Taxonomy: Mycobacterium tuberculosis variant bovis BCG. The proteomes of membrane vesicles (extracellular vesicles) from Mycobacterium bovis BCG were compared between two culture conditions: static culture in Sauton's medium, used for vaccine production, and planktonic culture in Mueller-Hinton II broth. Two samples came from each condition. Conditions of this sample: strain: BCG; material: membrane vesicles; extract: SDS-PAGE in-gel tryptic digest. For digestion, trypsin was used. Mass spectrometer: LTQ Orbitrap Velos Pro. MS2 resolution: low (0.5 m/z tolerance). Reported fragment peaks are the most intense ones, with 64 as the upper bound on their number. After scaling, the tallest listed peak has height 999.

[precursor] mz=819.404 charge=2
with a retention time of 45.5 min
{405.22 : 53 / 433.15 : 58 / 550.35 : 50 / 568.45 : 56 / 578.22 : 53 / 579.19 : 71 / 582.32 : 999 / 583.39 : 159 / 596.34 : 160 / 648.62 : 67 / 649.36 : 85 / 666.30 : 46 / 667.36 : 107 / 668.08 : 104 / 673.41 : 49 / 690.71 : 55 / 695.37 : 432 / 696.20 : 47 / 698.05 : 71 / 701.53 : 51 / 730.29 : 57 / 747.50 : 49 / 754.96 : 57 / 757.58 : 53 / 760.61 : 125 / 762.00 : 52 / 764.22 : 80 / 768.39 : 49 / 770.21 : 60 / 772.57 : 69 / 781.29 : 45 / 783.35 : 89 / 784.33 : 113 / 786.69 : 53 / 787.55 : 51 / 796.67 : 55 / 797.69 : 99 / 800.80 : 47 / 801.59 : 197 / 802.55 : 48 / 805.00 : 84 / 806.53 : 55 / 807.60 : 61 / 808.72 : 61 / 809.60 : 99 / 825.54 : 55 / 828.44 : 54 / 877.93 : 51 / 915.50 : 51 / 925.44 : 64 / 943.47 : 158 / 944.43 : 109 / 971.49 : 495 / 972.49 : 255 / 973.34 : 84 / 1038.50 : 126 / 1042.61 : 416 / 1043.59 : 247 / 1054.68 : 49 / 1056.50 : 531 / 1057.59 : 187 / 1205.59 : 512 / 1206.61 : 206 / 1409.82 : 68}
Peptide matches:
  DLGFYAFELPFYR: confident, 99%
Chemical formula: C82H108N16O20; From protein: UPF0182 protein Rv3193c (Rv3193c, P9WFL3); Location: 156-168; Taxon: Mycobacterium tuberculosis; Observed mass: 1636.793 Da; Stretches of unproven order: G3-F4, F7-E8, P10-R13
Peaks accounted for: 405.22 (a4) | 433.15 (b4) | 578.22 (b5-H2O) | 582.32 (y4) | 583.39 (y4 iso1) | 596.34 (b5) | 649.36 (b6-H2O) | 667.36 (b6) | 668.08 (y10-H2O²⁺) | 695.37 (y5) | 696.20 (y5 iso1) | 762.00 (y12²⁺) | 806.53 (y6-H2O) | 915.50 (a8) | 925.44 (b8-H2O) | 943.47 (b8) | 944.43 (b8 iso1) | 971.49 (y7) | 972.49 (y7 iso1) | 1038.50 (b9-H2O) | 1042.61 (y8) | 1043.59 (y8 iso1) | 1056.50 (b9) | 1057.59 (b9 iso1) | 1205.59 (y9) | 1206.61 (y9 iso1) | 1409.82 (y11)